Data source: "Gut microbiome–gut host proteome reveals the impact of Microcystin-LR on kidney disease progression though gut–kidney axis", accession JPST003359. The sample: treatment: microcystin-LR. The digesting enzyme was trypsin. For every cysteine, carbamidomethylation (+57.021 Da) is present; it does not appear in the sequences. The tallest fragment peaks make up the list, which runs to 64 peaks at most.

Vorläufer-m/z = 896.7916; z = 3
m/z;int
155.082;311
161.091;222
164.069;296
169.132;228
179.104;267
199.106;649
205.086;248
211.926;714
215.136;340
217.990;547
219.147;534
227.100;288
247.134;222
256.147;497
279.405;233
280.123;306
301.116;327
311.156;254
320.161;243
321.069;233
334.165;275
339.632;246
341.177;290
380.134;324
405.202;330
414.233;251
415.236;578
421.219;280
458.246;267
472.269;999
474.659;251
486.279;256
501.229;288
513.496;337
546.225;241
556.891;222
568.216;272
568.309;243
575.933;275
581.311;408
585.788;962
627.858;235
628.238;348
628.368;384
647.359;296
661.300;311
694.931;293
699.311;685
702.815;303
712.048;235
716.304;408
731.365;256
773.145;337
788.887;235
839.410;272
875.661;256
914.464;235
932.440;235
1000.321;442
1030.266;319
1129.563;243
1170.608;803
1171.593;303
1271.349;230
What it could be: {"VFSAVELVSNIMQVPEEETIPVEK picked at isotope +1": "possible, 45%", "VFSAVELVSN[Deamidated]IMQVPEEETIPVEK": "unlikely, 10%"}
Interpreted peaks under the best match:
m/z 472.269: y4
m/z 1170.608: y10
m/z 585.788: y10 2+
m/z 247.134: b2
m/z 334.165: b3
m/z 405.202: b4
m/z 179.104: y3-H2O 2+
m/z 568.309: y5-NH3
m/z 486.279: b5-H2O
m/z 914.464: b9-H2O
m/z 219.147: a2
m/z 699.311: int. PEEETI
m/z 1171.593: y10 isotope